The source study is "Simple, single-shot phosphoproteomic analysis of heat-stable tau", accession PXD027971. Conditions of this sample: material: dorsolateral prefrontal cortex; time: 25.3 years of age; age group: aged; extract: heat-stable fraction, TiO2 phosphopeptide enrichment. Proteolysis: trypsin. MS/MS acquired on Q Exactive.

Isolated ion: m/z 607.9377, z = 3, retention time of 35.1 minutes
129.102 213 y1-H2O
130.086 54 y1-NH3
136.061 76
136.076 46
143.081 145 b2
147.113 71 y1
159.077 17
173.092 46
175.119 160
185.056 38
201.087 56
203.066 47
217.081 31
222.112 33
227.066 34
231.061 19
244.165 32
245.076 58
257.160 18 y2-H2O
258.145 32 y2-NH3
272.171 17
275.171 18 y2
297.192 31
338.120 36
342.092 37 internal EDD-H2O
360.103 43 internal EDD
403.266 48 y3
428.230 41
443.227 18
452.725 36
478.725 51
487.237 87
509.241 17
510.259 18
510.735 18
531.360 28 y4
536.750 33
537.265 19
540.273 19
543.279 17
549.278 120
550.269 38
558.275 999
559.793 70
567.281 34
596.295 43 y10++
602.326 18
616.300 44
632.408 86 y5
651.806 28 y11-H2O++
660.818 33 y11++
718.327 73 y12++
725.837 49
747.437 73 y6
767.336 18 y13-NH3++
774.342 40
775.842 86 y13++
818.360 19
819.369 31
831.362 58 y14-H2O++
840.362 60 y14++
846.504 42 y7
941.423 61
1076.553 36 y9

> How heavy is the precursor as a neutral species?
1820.791 Da, from (m/z − 1.00728) × 3.

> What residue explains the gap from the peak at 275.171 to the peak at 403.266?
That is a gap of 128.095, so it matches lysine (K) (residue mass 128.095).

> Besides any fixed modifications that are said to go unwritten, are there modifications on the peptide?
The answer is no.

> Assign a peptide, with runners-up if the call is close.
#1 AAEDDEDDDVDTKKQK 99%

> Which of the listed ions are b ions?
b2.

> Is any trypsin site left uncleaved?
n = 2; after K13 and K14.

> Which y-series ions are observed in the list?
y1, y2, y3, y4, y5, y6, y7, y9, y10, y11, y12, y13 and y14.

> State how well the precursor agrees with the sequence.
m/z (calc) = 607.9377; error = 0.0 ppm.